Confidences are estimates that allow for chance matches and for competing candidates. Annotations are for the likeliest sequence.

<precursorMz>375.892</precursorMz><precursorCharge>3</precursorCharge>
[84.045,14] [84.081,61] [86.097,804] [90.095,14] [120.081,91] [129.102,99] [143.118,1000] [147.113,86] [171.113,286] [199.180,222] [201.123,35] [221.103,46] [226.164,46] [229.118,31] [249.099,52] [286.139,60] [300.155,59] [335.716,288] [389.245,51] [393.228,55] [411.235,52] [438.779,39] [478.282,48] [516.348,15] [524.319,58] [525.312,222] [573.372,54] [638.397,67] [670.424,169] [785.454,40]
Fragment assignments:
- 143.118: a2+
- 86.097: Imm-L/I
- 335.716: y6++
- 171.113: b2+
- 670.424: y6+
- 129.102: y1-H2O+
- 147.113: y1+
- 84.081: Imm-K-NH3
- 286.139: internal GLD
- 524.319: internal PGKQI
- 393.228: y7++
- 573.372: y5+
- 411.235: internal PGKQ
- 478.282: y9++
- 785.454: y7+
- 201.123: internal LD-CO
- 229.118: internal LD
- 516.348: y4+
- 84.045: Imm-Q-NH3
Candidate: GLGLDPGKQIK - 99%
Calculated mass: 1124.6554 Da | Intensity explained: 78% | Bonds covered: 6 of 10 | Observed mass: 1124.654 Da | Order taken from the database: G1-L2, G3-L4, K8-I10

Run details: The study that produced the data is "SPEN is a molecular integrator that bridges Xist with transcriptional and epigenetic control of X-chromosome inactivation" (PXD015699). Sample organism: Mus musculus. Conditions of this sample: material: nuclear extract; extract: GFP-trap immunoprecipitate. Digested with trypsin. The instrument was Q Exactive HF-X, and the fragmentation method was HCD.